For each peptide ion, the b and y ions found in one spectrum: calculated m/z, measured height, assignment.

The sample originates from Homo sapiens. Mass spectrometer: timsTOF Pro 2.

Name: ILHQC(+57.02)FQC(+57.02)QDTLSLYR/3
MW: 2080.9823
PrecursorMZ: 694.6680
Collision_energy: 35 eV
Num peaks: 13
498.261 18 y8++
538.298 32 y4
544.244 81 b8++
665.787 100 b10++
716.311 51 b11++
772.853 77 b12++
799.392 51 b6
816.369 42 b13++
872.911 56 b14++
928.414 64 y14++
954.443 56 b15++
984.956 57 y15++
1330.567 34 b10

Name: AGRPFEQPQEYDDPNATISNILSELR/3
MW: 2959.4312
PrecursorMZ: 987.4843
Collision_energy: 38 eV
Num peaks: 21
288.203 100 y2
504.278 77 y4
617.362 39 y5
658.331 43 b6
709.820 55 b12++
714.396 83 y13++
730.446 72 y6
767.334 43 b13++
786.389 64 b7
815.860 83 b14++
829.423 87 y15++
844.489 42 y7
908.400 70 b16++
931.521 20 y8
958.924 52 b17++
1044.605 53 y9
1058.982 92 b19++
1145.652 50 y10
1152.061 57 y20++
1216.690 52 y11
1303.607 26 b11

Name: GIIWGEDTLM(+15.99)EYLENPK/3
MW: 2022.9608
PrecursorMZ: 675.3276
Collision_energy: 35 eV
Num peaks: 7
284.197 98 b3
358.208 12 y3
487.251 79 y4
600.335 46 y5
763.398 100 y6
892.441 81 y7
927.435 96 y15++

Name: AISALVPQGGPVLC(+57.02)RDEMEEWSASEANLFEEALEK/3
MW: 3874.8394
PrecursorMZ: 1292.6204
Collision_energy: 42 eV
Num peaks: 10
456.282 23 b5
555.350 73 b6
1012.501 55 b19++
1090.625 19 b12
1249.096 46 b23++
1292.612 42 b24++
1292.637 100 y11
1379.669 7 y12
1506.215 44 b28++
1661.256 57 y29++

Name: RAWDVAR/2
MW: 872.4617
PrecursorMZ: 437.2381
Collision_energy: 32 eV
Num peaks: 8
228.146 40 b2
345.224 73 y3
414.225 57 b3
460.251 100 y4
529.252 62 b4
646.331 82 y5
699.357 61 b6
717.368 60 y6

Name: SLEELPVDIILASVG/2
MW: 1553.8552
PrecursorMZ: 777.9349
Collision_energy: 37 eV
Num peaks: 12
262.140 44 y3
330.166 82 b3
446.261 47 y5
459.209 100 b4
572.293 35 b5
669.345 58 b6
768.414 40 b7
883.441 55 b8
983.577 28 y10
996.525 20 b9
1109.609 21 b10
1222.693 44 b11

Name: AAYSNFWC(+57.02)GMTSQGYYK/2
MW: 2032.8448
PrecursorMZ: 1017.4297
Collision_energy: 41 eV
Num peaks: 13
306.145 55 b3
473.239 78 y3
530.261 59 y4
654.288 89 b6
658.320 89 y5
840.367 60 b7
846.399 72 y7
977.440 57 y8
1034.461 42 y9
1188.460 35 b10
1194.492 100 y10
1289.508 26 b11
1380.571 24 y11